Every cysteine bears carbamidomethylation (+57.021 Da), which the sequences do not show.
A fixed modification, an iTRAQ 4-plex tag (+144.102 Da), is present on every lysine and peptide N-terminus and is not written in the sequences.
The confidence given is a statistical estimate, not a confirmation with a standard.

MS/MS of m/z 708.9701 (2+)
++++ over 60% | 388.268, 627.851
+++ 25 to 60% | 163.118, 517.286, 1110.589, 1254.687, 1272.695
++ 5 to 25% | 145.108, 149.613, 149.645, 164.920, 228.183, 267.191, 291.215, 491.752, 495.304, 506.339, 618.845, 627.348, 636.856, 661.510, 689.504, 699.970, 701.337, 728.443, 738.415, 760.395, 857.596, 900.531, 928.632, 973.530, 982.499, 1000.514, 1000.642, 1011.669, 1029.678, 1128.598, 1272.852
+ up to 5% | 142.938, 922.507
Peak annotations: 291.215 = y(1) | 388.268 = y(2) | 728.443 = y(6) | 1000.642 = y(7) | 689.504 = b(2) | 857.596 = b(4) | 928.632 = b(5) | 1029.678 = b(6) | 1011.669 = b(6)-H2O | 506.339 = b(6)-H2O++ | 661.510 = a(2) | 699.970 = parent-H2O++ | 145.108 = cleaved tag
ID: KKPAATPK - 99%
Mods: only the fixed ones
Chemical formula: C54[13C]12H117N15[15N]4O14
Monoisotopic mass: 1415.9311 Da
Mass error: -3.9 ppm
Share of listed intensity explained: 30%
Backbone bonds with an ion: 6 of 7
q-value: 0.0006
Order not shown by the fragments: P3-A4

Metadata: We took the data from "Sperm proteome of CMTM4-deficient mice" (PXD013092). The sample derives from Mus musculus. The proteins underwent trypsin digestion. Data were collected on Q Exactive.